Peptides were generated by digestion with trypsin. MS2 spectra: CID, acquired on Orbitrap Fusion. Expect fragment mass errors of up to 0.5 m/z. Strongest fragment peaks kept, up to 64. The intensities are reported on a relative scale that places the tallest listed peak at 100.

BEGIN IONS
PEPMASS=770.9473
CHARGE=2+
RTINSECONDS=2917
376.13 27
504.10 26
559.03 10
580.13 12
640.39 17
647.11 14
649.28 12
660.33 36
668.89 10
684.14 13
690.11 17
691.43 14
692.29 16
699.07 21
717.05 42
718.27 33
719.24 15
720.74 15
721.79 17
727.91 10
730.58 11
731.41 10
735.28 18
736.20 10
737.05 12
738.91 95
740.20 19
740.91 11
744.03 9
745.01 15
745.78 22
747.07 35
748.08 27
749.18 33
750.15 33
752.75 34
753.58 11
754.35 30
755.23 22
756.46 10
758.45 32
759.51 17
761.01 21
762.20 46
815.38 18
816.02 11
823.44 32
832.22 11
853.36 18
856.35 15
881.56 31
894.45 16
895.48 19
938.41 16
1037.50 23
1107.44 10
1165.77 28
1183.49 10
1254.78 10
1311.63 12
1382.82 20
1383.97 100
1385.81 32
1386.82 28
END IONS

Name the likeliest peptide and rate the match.
[TMT6plex]-GFGGK[Acetyl]YGVQK[TMT6plex], 0.99

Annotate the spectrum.
* 376.13 = y1
* 504.10 = y2
* 660.33 = y4
* 823.44 = y5
* 1107.44 = y8
* 1254.78 = y9
* 881.56 = b6
* 938.41 = b7
* 1037.50 = b8
* 762.20 = precursor-H2O++

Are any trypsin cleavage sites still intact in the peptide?
Missed cleavages: none.